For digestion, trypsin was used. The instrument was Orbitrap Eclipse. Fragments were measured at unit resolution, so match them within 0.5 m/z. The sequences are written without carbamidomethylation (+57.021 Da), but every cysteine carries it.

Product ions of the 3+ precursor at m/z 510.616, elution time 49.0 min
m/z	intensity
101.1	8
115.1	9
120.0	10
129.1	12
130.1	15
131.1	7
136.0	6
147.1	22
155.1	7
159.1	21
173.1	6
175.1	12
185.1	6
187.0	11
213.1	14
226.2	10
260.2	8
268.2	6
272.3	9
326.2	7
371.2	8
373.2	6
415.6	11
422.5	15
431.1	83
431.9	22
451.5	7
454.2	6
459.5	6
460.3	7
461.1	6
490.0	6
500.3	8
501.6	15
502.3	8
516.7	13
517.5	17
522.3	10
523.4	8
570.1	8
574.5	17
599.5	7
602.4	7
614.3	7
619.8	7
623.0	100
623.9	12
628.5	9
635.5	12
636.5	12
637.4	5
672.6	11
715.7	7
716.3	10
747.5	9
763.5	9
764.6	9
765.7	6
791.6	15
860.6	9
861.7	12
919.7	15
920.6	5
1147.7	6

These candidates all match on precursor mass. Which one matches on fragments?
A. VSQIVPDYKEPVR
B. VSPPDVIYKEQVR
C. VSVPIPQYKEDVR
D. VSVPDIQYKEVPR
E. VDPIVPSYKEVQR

Select D (VSVPDIQYKEVPR).

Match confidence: 0.99
Annotation:
ion	m/z
y1	175.1
y2	272.3
y3	371.2
y4	500.3
y5	628.5
y6	791.6
y7	919.7
y7²⁺	460.3
y8²⁺	516.7
y9	1147.7
y9²⁺	574.5
y10²⁺	623.0
y11²⁺	672.6
y12²⁺	716.3
b2	187.0
b3-H2O	268.2
a2	159.1
immonium Y	136.0
y7 M+1	920.6